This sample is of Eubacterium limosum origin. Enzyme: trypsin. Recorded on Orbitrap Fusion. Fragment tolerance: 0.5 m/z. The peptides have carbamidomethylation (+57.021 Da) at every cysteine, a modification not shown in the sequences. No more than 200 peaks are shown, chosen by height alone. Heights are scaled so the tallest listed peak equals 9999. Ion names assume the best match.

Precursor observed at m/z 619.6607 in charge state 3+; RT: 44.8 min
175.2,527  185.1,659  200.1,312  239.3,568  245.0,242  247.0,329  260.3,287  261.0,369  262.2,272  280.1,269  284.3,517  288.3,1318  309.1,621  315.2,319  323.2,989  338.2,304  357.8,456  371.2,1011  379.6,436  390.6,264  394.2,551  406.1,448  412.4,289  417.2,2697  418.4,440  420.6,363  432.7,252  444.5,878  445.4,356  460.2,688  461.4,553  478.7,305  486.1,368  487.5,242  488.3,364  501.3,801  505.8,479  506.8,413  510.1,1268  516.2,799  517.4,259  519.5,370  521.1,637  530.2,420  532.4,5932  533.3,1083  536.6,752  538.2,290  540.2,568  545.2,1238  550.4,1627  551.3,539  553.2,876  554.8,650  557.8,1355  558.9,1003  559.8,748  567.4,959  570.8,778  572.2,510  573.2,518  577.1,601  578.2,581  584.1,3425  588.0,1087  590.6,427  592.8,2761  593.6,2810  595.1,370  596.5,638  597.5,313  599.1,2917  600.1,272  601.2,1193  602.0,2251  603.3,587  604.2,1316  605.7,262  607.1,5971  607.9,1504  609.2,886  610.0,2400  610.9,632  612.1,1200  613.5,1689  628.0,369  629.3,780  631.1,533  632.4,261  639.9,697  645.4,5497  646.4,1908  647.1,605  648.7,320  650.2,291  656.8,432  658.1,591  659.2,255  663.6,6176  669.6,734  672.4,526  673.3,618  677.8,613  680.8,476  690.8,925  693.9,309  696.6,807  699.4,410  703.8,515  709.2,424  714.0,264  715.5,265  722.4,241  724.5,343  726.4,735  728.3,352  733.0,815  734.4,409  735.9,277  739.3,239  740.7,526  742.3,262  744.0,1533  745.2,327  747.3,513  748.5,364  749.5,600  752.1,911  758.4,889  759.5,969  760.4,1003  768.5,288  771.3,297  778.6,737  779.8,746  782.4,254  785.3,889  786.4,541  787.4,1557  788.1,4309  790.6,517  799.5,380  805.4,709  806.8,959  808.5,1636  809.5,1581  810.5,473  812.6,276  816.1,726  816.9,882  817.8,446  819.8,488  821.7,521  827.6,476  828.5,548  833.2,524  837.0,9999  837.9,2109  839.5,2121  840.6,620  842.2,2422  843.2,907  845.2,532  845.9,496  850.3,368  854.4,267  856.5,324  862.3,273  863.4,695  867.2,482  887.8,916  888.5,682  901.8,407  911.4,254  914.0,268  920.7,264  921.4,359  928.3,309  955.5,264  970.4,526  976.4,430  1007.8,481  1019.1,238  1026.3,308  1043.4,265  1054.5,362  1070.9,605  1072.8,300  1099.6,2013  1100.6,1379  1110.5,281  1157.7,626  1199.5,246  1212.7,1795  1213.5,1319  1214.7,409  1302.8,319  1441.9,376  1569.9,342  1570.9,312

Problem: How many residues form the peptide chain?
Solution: Residue count: 16.

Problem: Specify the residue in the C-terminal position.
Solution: Residue: arginine (R).

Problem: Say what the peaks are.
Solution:
- y1, 175.2
- y2, 288.3
- y3, 417.2
- y4, 532.4
- y5, 645.4
- y5^2+, 323.2
- y6, 758.4
- y7^2+, 444.5
- y8^2+, 510.1
- y12^2+, 744.0
- y13^2+, 787.4
- y14^2+, 837.0
- b2, 185.1
- b3, 284.3
- b4, 371.2
- b7, 726.4
- b8, 839.5
- b10, 1099.6
- b10^2+, 550.4
- b11, 1212.7
- b11^2+, 607.1
- b12^2+, 663.6
- b14, 1569.9
- b15^2+, 842.2
- y3 isotope, 418.4
- y4 isotope, 533.3
- y5 isotope, 646.4
- b8 isotope, 840.6
- b10 isotope, 1100.6
- b11 isotope, 1213.5
- b14 isotope, 1570.9

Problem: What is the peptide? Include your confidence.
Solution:
1. ALVSPEEIMEIIDEIR (confidence 99%)

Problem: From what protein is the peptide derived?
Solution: ATPase (B2M23_10095, A0AAC9QTZ6), residues 26 to 41; the same sequence is also encoded elsewhere (other genes: 1).

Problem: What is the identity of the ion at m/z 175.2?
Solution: m/z 175.2 is assigned as y1, that is, the last residue (R), charge 1+.